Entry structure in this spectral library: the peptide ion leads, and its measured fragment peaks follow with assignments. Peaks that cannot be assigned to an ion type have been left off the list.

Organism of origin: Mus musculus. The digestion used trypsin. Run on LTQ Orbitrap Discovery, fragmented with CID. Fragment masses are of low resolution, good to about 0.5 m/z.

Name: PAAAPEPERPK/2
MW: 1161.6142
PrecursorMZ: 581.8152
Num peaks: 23
169.17 3 b2+
227.24 2 y2-NH3+
240.15 19 b3+
283.19 12 a4+
311.16 16 b4+
400.33 5 y3+
426.97 9 y7++
462.42 5 y8++
498.01 9 y9++
533.32 4 y10++
537.23 5 b6+
626.44 23 y5+
627.47 8 y5+ isotope
755.56 2 y6+
763.33 3 b8+
834.42 3 y7-H2O+
852.49 100 y7+
853.50 39 y7+ isotope
919.44 3 b9+
923.55 7 y8+
924.54 4 y8+ isotope
994.55 7 y9+
995.54 3 y9+ isotope
Match probability: 99%

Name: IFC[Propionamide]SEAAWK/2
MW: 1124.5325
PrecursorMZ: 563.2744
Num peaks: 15
233.26 13 a2+
261.17 11 b2+
333.28 5 y2+
404.36 4 y3+
433.35 17 y7++
435.14 15 b3+
475.32 4 y4+
506.85 20 y8++
691.37 31 y6+
692.44 2 y6+ isotope
793.23 3 b7+
865.39 100 y7+
866.38 7 y7+ isotope
979.56 3 b8+
1012.45 8 y8+
Match probability: 90%